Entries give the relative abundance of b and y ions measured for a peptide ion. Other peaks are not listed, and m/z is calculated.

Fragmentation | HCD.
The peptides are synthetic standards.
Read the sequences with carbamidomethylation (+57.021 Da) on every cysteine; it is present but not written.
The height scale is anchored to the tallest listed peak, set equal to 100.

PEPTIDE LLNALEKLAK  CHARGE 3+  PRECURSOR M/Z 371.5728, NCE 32
147.113 68 y1
218.150 71 y2
227.175 31 b2
230.168 2 y4++
294.689 2 y5++
331.234 80 y3
341.218 26 b3
351.231 23 y6++
386.750 49 y7++
391.742 33 b7++
412.255 12 b4
443.771 38 y8++
448.284 1 b8++
459.329 64 y4
483.803 1 b9++
500.314 13 y9++
525.340 1 b5
588.372 100 y5
654.382 2 b6
701.456 98 y6
772.493 71 y7
782.477 23 b7
886.536 29 y8

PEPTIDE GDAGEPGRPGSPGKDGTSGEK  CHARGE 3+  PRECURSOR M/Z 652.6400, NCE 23
147.113 1 y1
173.056 3 b2
244.093 6 b3
301.114 2 b4
430.157 17 b5
488.241 4 y10++
491.223 1 b11++
578.278 2 y6
608.794 3 y13++
632.307 1 b14++
686.844 1 y14++
689.821 1 b15++
693.305 3 y7
715.355 2 y15++
740.332 1 b8
763.882 100 y16++
828.403 4 y17++
856.914 17 y18++
878.421 1 y9
892.432 8 y19++
905.404 1 b20++
975.474 1 y10
981.438 2 b11
1135.513 1 b13

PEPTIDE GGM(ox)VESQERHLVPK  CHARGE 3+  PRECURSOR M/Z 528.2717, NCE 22
115.050 1 b2
147.113 1 y1
244.166 19 y2
262.086 28 b3
343.234 1 y3
361.154 8 b4
439.764 1 y7++
490.197 3 b5
503.793 2 y8++
547.309 25 y9++
611.831 83 y10++
620.791 5 b11++
661.365 100 y11++
670.325 24 b12++
734.882 17 y12++

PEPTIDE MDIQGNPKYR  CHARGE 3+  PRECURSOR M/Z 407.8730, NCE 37
175.119 100 y1
247.075 16 b2
282.169 34 y4++
338.182 31 y2
339.190 5 y5++
431.730 3 y7++
466.277 20 y3
488.272 4 y8++
563.330 79 y4
677.373 18 y5
734.394 80 y6
862.453 38 y7

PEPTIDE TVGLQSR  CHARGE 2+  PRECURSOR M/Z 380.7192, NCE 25
175.119 4 y1
201.123 24 b2
258.145 2 b3
262.151 1 y2
330.195 2 y6++
390.210 4 y3
503.294 3 y4
560.315 100 y5
659.383 3 y6

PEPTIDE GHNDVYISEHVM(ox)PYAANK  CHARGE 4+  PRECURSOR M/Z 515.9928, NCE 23
147.113 5 y1
195.088 2 b2
261.156 2 y2
262.117 2 b5++
343.648 6 b6++
400.190 1 b7++
403.230 11 y4
424.158 17 b4
459.227 10 y12+++
513.582 6 y13+++
523.226 50 b5
523.758 10 y9++
566.293 7 y5
588.279 7 y10++
626.291 2 b11++
631.795 100 y11++
663.346 14 y6
686.289 47 b6
688.337 75 y12++
699.809 13 b12++
769.869 30 y13++
819.403 2 y14++

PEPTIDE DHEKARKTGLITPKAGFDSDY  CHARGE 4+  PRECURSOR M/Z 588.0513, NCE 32
182.081 100 y1
253.093 16 b2
297.108 11 y2
382.136 7 b3
450.921 3 b12+++
483.272 3 b13+++
549.649 7 b15+++
568.812 10 b10++
617.679 5 b17+++
625.354 16 b11++
656.022 18 b18+++
656.690 8 y18+++
675.878 19 b12++
685.032 20 b19+++
723.375 45 b20+++
724.404 7 b13++
788.452 4 b14++

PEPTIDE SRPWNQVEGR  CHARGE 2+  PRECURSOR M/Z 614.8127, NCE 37
175.119 43 y1
232.140 51 y2
244.140 33 b2
361.183 4 y3
385.191 8 b6++
460.251 8 y4
493.246 30 y8++
571.297 6 y9++
588.310 11 y5
641.315 7 b5
702.353 35 y6
769.374 18 b6
868.442 12 b7
888.432 24 y7
985.485 100 y8
997.485 21 b8
1054.506 4 b9